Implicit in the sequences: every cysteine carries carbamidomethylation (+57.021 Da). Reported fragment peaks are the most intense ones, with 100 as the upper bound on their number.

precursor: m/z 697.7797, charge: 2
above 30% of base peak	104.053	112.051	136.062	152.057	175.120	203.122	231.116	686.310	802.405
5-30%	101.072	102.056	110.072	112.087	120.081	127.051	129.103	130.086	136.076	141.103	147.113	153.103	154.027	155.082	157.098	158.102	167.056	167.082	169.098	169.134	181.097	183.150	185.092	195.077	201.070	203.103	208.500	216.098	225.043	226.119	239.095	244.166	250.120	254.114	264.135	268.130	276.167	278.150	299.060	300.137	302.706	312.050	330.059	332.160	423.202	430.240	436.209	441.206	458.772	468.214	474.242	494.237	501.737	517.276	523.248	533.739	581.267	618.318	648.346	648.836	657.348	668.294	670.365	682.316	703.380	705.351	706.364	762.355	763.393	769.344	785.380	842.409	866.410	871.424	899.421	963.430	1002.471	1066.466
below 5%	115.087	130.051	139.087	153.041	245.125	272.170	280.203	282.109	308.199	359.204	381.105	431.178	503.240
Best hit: MVMS[Phospho]PSTSATM[Oxidation]R
Match probability: 99%
Theoretical neutral mass: 1393.5441 Da
Precursor mass error: +0.5 ppm
Matched intensity: 28%
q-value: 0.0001
Source protein: P-loop containing nucleoside triphosphate hydrolase protein (NCU05936, Q7S2E2)
Residues: 619-630
Species: Neurospora crassa
Stretches of unproven order: M1-V2, M3-S4, T10-M11
Fragment assignments:
M immonium: 104.053
R-NH3 immonium: 112.087
y1: 175.120
a2: 203.122
b2: 231.116
y3-CH4SO: 359.204
y3: 423.202
y4-CH4SO: 430.240
b4-H3PO4: 431.178
y9-H3PO4(2+): 468.214
y4: 494.237
y10-H3PO4(2+): 533.739
y5: 581.267
y6-CH4SO: 618.318
y6: 682.316
y7-CH4SO: 705.351
y7: 769.344
y8-CH4SO: 802.405
y8: 866.410
y10-H3PO4: 1066.466

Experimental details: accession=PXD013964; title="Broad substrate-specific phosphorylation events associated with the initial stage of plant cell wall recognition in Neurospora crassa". The sample is from Neurospora crassa. Sample details: strain: FGSC 2489; genotype: wild type; medium: Vogel's salts, pre-grown on 2% sucrose; treatment: cellobiose; dose: 0.5%; time: 2 minute; extract: IMAC phosphopeptide enrichment. The peptides result from digestion with trypsin. Spectra were acquired on Q Exactive.